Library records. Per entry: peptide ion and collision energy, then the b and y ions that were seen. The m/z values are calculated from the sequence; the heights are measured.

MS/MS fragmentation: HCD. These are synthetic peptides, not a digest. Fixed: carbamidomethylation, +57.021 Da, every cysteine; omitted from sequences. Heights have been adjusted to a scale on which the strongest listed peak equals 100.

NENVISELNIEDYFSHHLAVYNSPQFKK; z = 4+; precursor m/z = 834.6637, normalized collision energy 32
1431.774; 8.9 "y12+"
1294.715; 12.0 "y11+"
1181.631; 17.2 "y10+"
1162.079; 8.9 "y19++"
1110.594; 17.5 "y9+"
1105.537; 18.9 "y18++"
1041.016; 11.5 "y17++"
1011.526; 29.5 "y8+"
983.502; 12.2 "y16++"
848.462; 15.7 "y7+"
828.436; 7.4 "y14++"
734.420; 15.2 "y6+"
716.391; 5.7 "y12++"
647.388; 28.4 "y5+"
570.288; 9.0 "b5+"
457.204; 39.7 "b4+"
422.276; 12.9 "y3+"
358.136; 58.3 "b3+"
275.208; 11.3 "y2+"
244.093; 100.0 "b2+"
147.113; 29.5 "y1+"

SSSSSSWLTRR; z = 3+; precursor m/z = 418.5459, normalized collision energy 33
583.799; 40.7 "y10++"
545.352; 4.3 "y4+"
540.283; 100.0 "y9++"
496.767; 53.6 "y8++"
453.251; 28.0 "y7++"
432.268; 4.7 "y3+"
409.735; 14.0 "y6++"
366.219; 6.6 "y5++"
175.119; 70.0 "y1+"
175.071; 22.1 "b2+"

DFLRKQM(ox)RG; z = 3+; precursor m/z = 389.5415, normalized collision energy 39
660.383; 6.2 "b5+"
635.329; 11.5 "y5+"
532.288; 5.9 "b4+"
526.295; 39.5 "y8++"
507.234; 12.8 "y4+"
452.761; 100.0 "y7++"
396.219; 25.5 "y6++"
379.176; 12.5 "y3+"
263.103; 22.1 "b2+"
232.140; 34.3 "y2+"

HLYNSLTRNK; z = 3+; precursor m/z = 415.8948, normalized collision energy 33
832.464; 14.9 "y7+"
718.421; 23.5 "y6+"
631.389; 32.8 "y5+"
615.289; 13.5 "b5+"
554.809; 3.4 "y9++"
528.257; 25.0 "b4+"
518.305; 100.0 "y4+"
498.267; 4.4 "y8++"
417.257; 9.5 "y3+"
416.735; 3.2 "y7++"
414.214; 31.3 "b3+"
359.714; 6.4 "y6++"
316.198; 4.9 "y5++"
261.156; 6.6 "y2+"
259.656; 3.2 "y4++"
251.150; 75.1 "b2+"
147.113; 34.2 "y1+"
131.081; 2.5 "y2++"

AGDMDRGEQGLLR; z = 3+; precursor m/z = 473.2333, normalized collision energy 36
832.325; 5.8 "b8+"
772.431; 28.9 "y7+"
715.410; 4.3 "y6+"
673.828; 100.0 "y12++"
645.317; 49.2 "y11++"
587.803; 90.9 "y10++"
586.367; 20.5 "y5+"
522.283; 26.3 "y9++"
464.770; 43.2 "y8++"
458.309; 31.9 "y4+"
401.287; 5.0 "y3+"
288.203; 10.4 "y2+"
244.093; 18.8 "b3+"
175.119; 45.3 "y1+"
129.066; 26.3 "b2+"

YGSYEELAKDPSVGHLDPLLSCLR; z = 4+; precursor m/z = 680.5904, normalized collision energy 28
1036.502; 10.1 "b19++"
973.514; 17.1 "y8+"
939.499; 9.5 "y17++"
931.434; 7.3 "b17++"
858.487; 45.3 "y7+"
852.764; 100.0 "y23+++"
839.933; 10.6 "y15++"
833.756; 57.2 "y22+++"
804.746; 19.0 "y21+++"
782.419; 37.9 "y14++"
761.434; 6.2 "y6+"
750.391; 23.0 "y20+++"
707.377; 9.9 "y19+++"
664.363; 7.3 "y18+++"
648.350; 20.7 "y5+"
640.843; 6.1 "y11++"
621.292; 17.5 "b17+++"
612.332; 4.0 "y10++"
578.761; 5.9 "b10++"
545.255; 4.6 "b15+++"
535.266; 18.1 "y4+"
521.949; 7.1 "y14+++"
429.747; 9.6 "y7++"
308.124; 7.8 "b3+"
221.092; 35.6 "b2+"
175.119; 4.4 "y1+"

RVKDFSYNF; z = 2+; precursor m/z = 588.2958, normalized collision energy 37
1010.505; 19.2 "b8+"
896.462; 34.3 "b7+"
733.399; 46.6 "b6+"
646.367; 30.5 "b5+"
505.756; 6.6 "b8++"
499.299; 100.0 "b4+"
448.735; 7.2 "b7++"
384.272; 19.4 "b3+"
367.203; 11.7 "b6++"
323.687; 7.8 "b5++"
280.129; 24.7 "y2+"
256.177; 14.9 "b2+"
250.153; 2.7 "b4++"
166.086; 44.0 "y1+"

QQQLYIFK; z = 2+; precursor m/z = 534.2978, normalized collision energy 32
939.530; 2.3 "y7+"
921.483; 1.2 "b7+"
811.471; 20.6 "y6+"
774.414; 0.9 "b6+"
683.413; 23.1 "y5+"
661.330; 1.8 "b5+"
570.329; 48.3 "y4+"
498.267; 1.9 "b4+"
470.269; 0.5 "y7++"
407.265; 37.2 "y3+"
385.183; 2.6 "b3+"
342.210; 0.2 "y5++"
294.181; 100.0 "y2+"
285.668; 0.5 "y4++"
257.124; 13.1 "b2+"
147.113; 45.6 "y1+"

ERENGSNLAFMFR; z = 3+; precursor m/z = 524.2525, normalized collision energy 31
971.454; 6.7 "b9+"
900.417; 13.3 "b8+"
898.460; 5.4 "y7+"
787.333; 70.4 "b7+"
784.417; 10.8 "y6+"
673.290; 10.0 "b6+"
671.333; 79.6 "y5+"
600.296; 100.0 "y4+"
586.258; 6.2 "b5+"
529.237; 3.2 "b4+"
486.231; 1.4 "b9++"
453.228; 29.5 "y3+"
450.712; 12.8 "b8++"
394.170; 6.1 "b7++"
322.187; 13.2 "y2+"
300.652; 5.3 "y4++"
293.633; 2.0 "b5++"
286.151; 2.7 "b2+"
175.119; 21.5 "y1+"

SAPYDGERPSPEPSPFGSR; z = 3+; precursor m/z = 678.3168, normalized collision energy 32
1157.559; 7.9 "y11+"
973.474; 4.5 "y9+"
937.937; 60.9 "y17++"
889.411; 87.8 "y16++"
876.421; 4.7 "y8+"
807.879; 100.0 "y15++"
750.365; 64.6 "y14++"
747.378; 44.8 "y7+"
657.333; 11.8 "y12++"
650.326; 10.4 "y6+"
579.283; 3.8 "y11++"
563.294; 27.8 "y5+"
374.193; 11.4 "y7++"
319.172; 3.8 "y3+"
282.150; 10.2 "y5++"
256.129; 3.6 "b3+"
175.119; 10.2 "y1+"
159.076; 13.6 "b2+"

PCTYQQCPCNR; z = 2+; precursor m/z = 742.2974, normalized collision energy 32
1386.535; 19.2 "y10+"
1226.504; 100.0 "y9+"
1125.456; 55.4 "y8+"
962.393; 68.8 "y7+"
834.335; 64.4 "y6+"
706.276; 59.4 "y5+"
546.245; 97.3 "y4+"
522.202; 10.8 "b4+"
359.138; 50.0 "b3+"
258.091; 76.8 "b2+"
175.119; 10.8 "y1+"

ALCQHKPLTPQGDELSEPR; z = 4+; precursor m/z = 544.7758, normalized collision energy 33
1049.556; 6.6 "b9+"
948.508; 3.8 "b8+"
902.421; 5.5 "y8+"
845.400; 7.4 "y7+"
788.383; 20.6 "b14++"
738.372; 8.7 "b6+"
730.373; 10.6 "y6+"
723.862; 19.6 "b13++"
666.348; 5.8 "b12++"
637.837; 6.7 "b11++"
610.277; 6.7 "b5+"
601.330; 29.8 "y5+"
573.808; 5.1 "b10++"
564.270; 3.3 "y10++"
525.282; 10.6 "b9++"
488.246; 100.0 "y4+"
473.218; 2.3 "b4+"
401.214; 9.8 "y3+"
345.159; 3.6 "b3+"
301.169; 2.2 "y5++"
272.172; 57.9 "y2+"
244.627; 1.9 "y4++"
185.128; 9.3 "b2+"
175.119; 10.8 "y1+"

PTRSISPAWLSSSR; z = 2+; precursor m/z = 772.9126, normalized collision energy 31
1196.642; 12.3 "b11+"
1190.616; 100.0 "y11+"
1109.610; 13.3 "b10+"
1103.584; 24.9 "y10+"
996.526; 33.2 "b9+"
990.500; 67.6 "y9+"
903.468; 65.9 "y8+"
810.447; 34.1 "b8+"
724.386; 13.0 "y13++"
673.862; 32.6 "y12++"
642.357; 15.3 "b6+"
642.341; 15.3 "b12++"
555.325; 27.0 "b5+"
555.309; 27.0 "b10++"
498.767; 15.6 "b9++"
442.241; 9.8 "b4+"
355.209; 47.0 "b3+"
199.108; 10.7 "b2+"
175.119; 63.9 "y1+"

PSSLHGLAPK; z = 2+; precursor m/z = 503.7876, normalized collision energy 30
909.515; 63.3 "y9+"
822.483; 47.2 "y8+"
763.410; 69.3 "b8+"
735.451; 20.0 "y7+"
692.373; 22.1 "b7+"
622.367; 49.9 "y6+"
522.267; 15.5 "b5+"
485.308; 41.9 "y5+"
455.261; 43.5 "y9++"
430.735; 3.5 "b9++"
428.287; 2.0 "y4+"
411.745; 18.6 "y8++"
385.208; 3.9 "b4+"
382.208; 13.3 "b8++"
315.203; 22.1 "y3+"
311.687; 7.2 "y6++"
290.148; 2.8 "b6++"
272.124; 17.9 "b3+"
244.166; 100.0 "y2+"
185.092; 28.5 "b2+"
147.113; 30.9 "y1+"